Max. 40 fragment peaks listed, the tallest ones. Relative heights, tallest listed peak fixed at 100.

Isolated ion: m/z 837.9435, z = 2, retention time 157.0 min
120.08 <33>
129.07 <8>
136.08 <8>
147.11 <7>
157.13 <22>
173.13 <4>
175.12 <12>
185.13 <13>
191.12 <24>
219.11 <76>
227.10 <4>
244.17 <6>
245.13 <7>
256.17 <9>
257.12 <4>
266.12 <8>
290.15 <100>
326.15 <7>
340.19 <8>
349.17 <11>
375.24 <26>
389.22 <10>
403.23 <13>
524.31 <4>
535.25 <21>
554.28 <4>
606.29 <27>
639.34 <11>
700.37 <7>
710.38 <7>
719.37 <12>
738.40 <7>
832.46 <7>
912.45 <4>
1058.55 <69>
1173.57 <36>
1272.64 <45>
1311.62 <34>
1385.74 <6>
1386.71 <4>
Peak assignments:
147.11 y1
349.17 y3
535.25 y4
606.29 y5
719.37 y6
832.46 y7
1058.55 y9
1173.57 y10
1272.64 y11
1385.74 y12
219.11 b2
290.15 b3
403.23 b4
191.12 a2
375.24 a4
157.13 internal AI-28
185.13 internal AI
227.10 internal PE
256.17 internal AAI
340.19 internal PEL
524.31 internal PELLA
120.08 imm(F)
Peptide call: FAAIVDPELLAWSDK (prob. 99%)
Mods: none
Calculated mass: 1673.8665 Da
Mass error: +3.6 ppm
Matched intensity: 79%
Cleavages seen: 11 of 14
Protein match: Protein MSN5 (MSN5, P52918)
Organism: Saccharomyces cerevisiae
Measured neutral mass: 1673.872 Da

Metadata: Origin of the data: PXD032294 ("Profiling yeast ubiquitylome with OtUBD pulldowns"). Sample species: Saccharomyces cerevisiae. Experimental condition: material: whole cell lysate, affinity pulldown eluate; medium: YPD; time: mid-exponential phase. Proteolytic enzyme: trypsin. Data acquired on Q Exactive.